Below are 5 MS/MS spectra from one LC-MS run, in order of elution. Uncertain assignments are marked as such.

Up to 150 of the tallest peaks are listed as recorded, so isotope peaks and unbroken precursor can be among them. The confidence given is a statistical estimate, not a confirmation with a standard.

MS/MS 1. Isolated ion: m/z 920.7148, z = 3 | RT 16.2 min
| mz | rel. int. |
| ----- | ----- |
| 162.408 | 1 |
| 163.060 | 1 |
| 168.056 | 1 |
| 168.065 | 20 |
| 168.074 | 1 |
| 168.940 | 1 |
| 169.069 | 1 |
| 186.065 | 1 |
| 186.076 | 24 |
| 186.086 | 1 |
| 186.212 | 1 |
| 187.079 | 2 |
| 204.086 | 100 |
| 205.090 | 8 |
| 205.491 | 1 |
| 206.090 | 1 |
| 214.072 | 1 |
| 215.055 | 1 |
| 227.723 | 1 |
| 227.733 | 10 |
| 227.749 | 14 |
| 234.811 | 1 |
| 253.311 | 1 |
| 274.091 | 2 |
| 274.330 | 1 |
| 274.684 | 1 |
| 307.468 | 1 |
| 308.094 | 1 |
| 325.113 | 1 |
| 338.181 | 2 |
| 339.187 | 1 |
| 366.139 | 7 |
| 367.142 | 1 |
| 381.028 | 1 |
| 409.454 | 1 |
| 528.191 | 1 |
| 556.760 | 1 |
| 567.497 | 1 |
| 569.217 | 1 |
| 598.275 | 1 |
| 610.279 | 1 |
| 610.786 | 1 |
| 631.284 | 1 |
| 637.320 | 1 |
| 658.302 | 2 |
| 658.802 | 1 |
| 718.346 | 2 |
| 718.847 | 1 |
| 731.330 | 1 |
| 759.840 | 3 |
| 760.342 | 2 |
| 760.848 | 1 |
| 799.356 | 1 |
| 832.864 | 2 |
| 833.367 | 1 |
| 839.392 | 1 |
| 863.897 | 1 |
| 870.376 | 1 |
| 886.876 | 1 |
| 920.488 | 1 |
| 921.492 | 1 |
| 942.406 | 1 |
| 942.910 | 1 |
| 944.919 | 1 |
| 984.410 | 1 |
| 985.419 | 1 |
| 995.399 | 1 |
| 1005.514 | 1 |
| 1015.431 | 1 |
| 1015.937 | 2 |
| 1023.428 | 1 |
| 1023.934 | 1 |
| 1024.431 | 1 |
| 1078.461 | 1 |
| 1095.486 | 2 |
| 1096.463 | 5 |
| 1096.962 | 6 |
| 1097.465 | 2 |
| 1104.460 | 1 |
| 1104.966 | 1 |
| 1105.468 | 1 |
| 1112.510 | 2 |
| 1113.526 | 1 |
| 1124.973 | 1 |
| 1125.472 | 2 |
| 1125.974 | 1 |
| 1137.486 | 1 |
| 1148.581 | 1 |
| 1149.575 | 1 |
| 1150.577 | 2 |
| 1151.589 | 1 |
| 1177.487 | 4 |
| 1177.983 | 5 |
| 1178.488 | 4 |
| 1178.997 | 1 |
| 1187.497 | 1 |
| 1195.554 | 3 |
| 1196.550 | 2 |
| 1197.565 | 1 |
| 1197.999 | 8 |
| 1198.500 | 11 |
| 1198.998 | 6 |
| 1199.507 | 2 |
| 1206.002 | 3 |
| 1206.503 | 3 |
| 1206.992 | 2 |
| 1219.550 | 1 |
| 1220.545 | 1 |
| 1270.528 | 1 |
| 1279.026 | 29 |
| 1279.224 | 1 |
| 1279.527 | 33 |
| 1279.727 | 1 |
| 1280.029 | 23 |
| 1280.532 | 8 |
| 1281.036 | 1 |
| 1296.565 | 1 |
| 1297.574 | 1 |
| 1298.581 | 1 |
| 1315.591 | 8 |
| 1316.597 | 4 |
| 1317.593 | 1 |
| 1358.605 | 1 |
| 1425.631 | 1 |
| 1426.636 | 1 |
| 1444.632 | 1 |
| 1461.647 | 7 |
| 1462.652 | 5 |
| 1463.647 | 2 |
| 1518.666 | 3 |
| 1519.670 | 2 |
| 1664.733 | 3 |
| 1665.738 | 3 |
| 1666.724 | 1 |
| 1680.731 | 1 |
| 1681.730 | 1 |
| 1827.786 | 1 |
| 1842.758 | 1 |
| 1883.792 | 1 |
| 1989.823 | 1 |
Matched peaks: -
Sequence: unknown

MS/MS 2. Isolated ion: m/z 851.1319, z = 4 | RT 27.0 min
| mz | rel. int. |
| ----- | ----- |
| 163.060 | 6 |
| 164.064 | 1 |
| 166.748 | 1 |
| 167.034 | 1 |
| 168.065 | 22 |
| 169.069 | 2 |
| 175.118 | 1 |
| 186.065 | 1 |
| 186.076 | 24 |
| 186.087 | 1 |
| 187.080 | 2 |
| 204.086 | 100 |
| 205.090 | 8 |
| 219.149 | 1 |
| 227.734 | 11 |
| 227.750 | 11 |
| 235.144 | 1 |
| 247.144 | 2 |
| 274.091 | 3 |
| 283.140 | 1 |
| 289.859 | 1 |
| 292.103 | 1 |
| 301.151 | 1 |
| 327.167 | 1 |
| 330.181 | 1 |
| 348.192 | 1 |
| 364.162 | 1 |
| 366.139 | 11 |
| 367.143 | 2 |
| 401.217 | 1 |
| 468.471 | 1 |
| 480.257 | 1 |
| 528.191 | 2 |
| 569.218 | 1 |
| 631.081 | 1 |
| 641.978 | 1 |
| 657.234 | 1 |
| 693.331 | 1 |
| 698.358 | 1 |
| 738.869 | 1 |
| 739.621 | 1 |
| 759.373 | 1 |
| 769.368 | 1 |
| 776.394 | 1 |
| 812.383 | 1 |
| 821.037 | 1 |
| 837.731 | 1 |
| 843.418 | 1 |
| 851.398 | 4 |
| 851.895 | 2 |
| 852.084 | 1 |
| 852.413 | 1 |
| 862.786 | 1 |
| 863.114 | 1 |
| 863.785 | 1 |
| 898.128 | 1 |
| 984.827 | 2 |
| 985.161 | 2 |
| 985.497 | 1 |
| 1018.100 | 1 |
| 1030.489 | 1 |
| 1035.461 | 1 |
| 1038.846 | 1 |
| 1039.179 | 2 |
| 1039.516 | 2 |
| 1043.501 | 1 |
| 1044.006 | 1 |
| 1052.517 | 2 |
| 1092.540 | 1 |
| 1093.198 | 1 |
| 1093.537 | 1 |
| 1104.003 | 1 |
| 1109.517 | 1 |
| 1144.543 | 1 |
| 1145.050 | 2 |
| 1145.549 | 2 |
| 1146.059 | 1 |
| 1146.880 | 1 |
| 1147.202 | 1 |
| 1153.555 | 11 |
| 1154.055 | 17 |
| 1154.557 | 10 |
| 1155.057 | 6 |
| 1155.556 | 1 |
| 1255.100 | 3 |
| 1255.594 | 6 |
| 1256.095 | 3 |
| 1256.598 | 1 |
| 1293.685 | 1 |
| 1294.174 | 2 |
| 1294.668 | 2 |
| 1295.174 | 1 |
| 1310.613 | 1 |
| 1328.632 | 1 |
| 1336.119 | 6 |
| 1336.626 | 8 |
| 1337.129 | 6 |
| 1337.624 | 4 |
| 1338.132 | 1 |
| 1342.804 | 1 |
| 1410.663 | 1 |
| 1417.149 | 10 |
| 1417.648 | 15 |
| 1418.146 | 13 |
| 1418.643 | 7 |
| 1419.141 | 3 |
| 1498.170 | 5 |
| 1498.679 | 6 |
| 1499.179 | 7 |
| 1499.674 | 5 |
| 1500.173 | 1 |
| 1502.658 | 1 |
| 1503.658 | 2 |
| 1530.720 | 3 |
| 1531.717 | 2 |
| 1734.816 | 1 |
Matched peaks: -
Sequence: no reliable match

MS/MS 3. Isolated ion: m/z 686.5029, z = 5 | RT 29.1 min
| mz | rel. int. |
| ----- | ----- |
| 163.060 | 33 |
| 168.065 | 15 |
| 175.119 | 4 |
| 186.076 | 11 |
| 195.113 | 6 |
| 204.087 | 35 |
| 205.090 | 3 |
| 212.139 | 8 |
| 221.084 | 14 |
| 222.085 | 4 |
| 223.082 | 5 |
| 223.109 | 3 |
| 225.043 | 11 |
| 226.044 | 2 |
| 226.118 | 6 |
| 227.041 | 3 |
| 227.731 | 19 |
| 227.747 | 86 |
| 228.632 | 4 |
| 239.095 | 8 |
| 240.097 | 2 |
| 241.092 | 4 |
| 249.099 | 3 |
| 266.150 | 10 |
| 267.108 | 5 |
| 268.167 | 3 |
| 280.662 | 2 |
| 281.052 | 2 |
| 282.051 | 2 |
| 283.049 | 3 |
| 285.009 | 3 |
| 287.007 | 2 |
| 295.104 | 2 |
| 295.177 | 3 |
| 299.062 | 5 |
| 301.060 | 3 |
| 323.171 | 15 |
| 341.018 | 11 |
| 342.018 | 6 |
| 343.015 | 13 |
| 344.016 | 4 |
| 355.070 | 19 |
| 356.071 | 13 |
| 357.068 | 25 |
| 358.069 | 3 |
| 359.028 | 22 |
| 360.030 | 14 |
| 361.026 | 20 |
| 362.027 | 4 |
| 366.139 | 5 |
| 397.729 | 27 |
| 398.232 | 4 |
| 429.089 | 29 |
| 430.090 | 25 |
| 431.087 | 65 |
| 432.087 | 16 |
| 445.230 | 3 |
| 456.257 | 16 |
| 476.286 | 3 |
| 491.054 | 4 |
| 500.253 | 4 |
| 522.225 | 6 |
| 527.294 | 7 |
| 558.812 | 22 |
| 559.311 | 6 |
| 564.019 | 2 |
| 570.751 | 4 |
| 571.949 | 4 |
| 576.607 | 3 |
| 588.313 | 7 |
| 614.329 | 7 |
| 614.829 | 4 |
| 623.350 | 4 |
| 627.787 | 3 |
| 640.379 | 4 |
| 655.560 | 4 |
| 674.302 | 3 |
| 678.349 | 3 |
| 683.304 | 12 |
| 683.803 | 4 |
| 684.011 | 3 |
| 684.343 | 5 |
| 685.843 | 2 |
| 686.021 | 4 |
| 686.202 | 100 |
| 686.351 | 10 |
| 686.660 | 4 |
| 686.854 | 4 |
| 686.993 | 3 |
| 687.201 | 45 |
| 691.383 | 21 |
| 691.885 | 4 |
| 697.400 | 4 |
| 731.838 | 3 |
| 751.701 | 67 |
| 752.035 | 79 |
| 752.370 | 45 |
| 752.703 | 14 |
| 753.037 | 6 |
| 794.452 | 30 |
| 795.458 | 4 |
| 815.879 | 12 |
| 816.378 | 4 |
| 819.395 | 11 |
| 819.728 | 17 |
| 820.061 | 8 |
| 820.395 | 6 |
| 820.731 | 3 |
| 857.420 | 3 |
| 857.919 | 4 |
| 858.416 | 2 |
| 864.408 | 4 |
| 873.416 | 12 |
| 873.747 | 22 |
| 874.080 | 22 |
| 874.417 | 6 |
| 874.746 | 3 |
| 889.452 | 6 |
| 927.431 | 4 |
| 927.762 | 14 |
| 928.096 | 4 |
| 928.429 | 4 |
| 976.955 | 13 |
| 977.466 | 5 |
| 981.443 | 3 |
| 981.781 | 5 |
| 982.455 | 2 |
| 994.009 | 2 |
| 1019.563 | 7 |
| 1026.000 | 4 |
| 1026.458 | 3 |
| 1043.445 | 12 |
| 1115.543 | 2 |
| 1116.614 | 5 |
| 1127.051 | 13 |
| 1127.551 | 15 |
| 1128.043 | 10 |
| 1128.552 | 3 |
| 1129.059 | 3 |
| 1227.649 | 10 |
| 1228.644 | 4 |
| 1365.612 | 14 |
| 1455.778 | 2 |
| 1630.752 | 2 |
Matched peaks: HexNAc-2H2O = 168.065, y1 = 175.119, HexNAc-H2O = 186.076, HexNAc = 204.087, HexNAc 13C = 205.090, b4-18^2 = 239.095, b2-18 = 249.099, b2 = 267.108, HexHexNAc = 366.139, y7^2 = 445.230, y4 = 476.286, y8-18^2 = 500.253, y10^2 = 614.329, y10^2 13C = 614.829, y5 = 623.350, Y0^3 = 684.011, Y0^3 13C = 684.343, Y1^3 = 751.701, Y1^3 13C = 752.035, int. PIQHEF = 752.370, Y2^3 = 819.395, Y2^3 13C = 819.728, Y2^3 13C2 = 820.061, Y2^3 13C3 = 820.395, Y3^3 = 873.416, Y3^3 13C = 873.747, Y3^3 13C2 = 874.080, Y3^3 13C3 = 874.417, y7 = 889.452, Y4^3 = 927.431, Y5^3 = 981.443, Y5^3 13C = 981.781, Y1^2 = 1127.051, Y1^2 13C = 1127.551, Y1^2 13C2 = 1128.043, Y1^2 13C3 = 1128.552, y10 = 1227.649, y10 13C = 1228.644
Sequence: HEN(HexNAc2Hex6)NTNLPIQHEFSLTR - probable, 90%
Matched intensity: 31% | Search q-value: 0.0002

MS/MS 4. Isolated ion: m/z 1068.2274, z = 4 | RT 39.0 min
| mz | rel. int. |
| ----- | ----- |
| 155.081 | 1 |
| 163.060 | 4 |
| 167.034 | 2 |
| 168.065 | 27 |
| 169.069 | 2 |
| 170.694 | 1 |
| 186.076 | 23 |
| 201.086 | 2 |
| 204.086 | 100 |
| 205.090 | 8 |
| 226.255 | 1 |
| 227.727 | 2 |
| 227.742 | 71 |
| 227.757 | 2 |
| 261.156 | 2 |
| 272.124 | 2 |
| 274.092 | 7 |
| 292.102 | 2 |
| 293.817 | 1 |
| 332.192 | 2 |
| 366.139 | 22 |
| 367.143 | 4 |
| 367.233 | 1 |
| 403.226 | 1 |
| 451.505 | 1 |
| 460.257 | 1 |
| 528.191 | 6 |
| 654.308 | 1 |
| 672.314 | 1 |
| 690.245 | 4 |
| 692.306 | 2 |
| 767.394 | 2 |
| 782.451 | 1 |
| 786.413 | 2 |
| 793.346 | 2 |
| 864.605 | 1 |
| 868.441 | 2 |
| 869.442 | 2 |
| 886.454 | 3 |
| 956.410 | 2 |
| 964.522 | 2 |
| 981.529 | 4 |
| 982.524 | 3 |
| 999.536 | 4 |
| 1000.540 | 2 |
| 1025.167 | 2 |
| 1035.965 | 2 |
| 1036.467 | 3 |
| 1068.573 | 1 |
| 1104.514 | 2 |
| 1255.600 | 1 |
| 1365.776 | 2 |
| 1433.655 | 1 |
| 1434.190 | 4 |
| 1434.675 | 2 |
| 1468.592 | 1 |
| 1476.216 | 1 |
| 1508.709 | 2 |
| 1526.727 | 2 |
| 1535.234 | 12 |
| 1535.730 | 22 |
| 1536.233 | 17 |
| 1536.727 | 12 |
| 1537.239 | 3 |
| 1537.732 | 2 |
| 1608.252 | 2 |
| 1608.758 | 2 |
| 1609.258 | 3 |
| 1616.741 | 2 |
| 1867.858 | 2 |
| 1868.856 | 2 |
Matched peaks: int. PG = 155.081, HexNAc-2H2O = 168.065, HexNAc-2H2O 13C = 169.069, HexNAc-H2O = 186.076, b2 = 201.086, HexNAc = 204.086, HexNAc 13C = 205.090, y2 = 261.156, b3 = 272.124, y3 = 332.192, HexHexNAc = 366.139, HexHexNAc 13C = 367.143, int. PGLV = 367.233, y4 = 403.226, Hex2HexNAc = 528.191, b7-18 = 654.308, b7 = 672.314, y6 = 692.306, b8-18 = 767.394, y7 = 793.346, b9-18 = 868.441, b9-18 13C = 869.442, b9 = 886.454, y8 = 956.410, b10-18 = 981.529, b10-18 13C = 982.524, b10 = 999.536, b10 13C = 1000.540, b14 = 1365.776, Y1^2 = 1535.234, Y1^2 13C = 1535.730, Y1^2 13C2 = 1536.233, Y1^2 13C3 = 1536.727, Y1+Fuc^2 = 1608.252, Y1+Fuc^2 13C = 1608.758, Y1+Fuc^2 13C2 = 1609.258, y18 = 1867.858, y18 13C = 1868.856
Sequence: AEALGETLTLPGLVSADNGTYTC(cam)EAANK with an N-glycan of about 1404 Da, composition not settled - probable, 90%

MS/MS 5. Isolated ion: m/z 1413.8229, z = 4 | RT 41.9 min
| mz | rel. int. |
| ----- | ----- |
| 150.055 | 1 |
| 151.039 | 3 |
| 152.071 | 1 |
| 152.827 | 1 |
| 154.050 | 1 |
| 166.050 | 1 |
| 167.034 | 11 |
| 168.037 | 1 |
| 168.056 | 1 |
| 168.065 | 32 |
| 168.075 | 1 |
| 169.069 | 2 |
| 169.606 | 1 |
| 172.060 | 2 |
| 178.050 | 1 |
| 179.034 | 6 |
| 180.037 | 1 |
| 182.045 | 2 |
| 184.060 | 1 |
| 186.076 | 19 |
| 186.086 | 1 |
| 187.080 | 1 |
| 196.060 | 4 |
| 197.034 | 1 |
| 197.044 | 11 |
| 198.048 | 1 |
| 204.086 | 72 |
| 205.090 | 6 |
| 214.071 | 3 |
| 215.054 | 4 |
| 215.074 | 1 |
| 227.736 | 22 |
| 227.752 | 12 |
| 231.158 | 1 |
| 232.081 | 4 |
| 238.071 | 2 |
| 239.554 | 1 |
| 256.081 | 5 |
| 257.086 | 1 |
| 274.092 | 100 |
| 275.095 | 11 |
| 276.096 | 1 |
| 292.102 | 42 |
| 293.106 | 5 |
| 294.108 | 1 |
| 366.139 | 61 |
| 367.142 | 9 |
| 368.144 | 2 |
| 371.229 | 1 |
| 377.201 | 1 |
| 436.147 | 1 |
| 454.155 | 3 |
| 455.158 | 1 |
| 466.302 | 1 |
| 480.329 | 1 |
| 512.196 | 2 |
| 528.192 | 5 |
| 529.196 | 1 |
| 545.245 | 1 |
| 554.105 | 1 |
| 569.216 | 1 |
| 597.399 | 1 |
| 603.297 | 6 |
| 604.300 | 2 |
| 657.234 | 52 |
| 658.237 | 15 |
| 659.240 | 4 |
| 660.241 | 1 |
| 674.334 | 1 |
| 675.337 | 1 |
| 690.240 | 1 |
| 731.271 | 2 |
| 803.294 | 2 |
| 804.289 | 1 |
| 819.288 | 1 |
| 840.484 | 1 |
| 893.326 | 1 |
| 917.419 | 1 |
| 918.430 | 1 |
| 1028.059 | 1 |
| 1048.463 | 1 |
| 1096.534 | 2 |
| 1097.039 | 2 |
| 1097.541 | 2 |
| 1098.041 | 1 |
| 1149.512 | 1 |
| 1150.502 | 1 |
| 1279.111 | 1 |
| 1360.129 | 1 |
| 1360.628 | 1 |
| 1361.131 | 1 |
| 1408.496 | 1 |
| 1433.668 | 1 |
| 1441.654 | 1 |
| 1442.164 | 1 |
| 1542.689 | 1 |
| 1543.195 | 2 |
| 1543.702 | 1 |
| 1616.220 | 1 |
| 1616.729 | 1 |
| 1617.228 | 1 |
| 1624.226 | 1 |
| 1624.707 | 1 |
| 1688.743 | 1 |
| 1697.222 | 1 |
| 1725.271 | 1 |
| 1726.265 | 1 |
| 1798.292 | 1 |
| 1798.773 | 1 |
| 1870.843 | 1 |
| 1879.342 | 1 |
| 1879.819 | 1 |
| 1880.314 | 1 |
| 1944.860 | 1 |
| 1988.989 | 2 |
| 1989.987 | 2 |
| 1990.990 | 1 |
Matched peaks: HexNAc-2H2O = 168.065, HexNAc-2H2O 13C = 169.069, HexNAc-H2O = 186.076, HexNAc-H2O 13C = 187.080, HexNAc = 204.086, HexNAc 13C = 205.090, NeuAc-H2O = 274.092, NeuAc-H2O 13C = 275.095, NeuAc-H2O 13C2 = 276.096, NeuAc = 292.102, NeuAc 13C = 293.106, NeuAc 13C2 = 294.108, HexHexNAc = 366.139, HexHexNAc 13C = 367.142, HexHexNAc 13C2 = 368.144, HexHexNAcFuc = 512.196, Hex2HexNAc = 528.192, Hex2HexNAc 13C = 529.196, y5 = 603.297, y5 13C = 604.300, HexHexNAcNeuAc = 657.234, HexHexNAcNeuAc 13C = 658.237, HexHexNAcNeuAc 13C2 = 659.240, HexHexNAcNeuAc 13C3 = 660.241, y6 = 674.334, y6 13C = 675.337, y8 = 917.419, y8 13C = 918.430, Y1^2 = 1096.534, Y1^2 13C = 1097.039, Y1^2 13C2 = 1097.541, Y1^2 13C3 = 1098.041, y10 = 1149.512, Y4^2 = 1360.129, Y4^2 13C = 1360.628, Y4^2 13C2 = 1361.131, Y0 = 1988.989, Y0 13C = 1989.987, Y0 13C2 = 1990.990
Sequence: AVISLLN(HexNAc6Hex7Fuc1NeuAc4)ETMNEAPEETK - probable, 90%
Matched intensity: 76% | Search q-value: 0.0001

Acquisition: The digesting enzyme was trypsin. For these spectra the fragmentation method was HCD.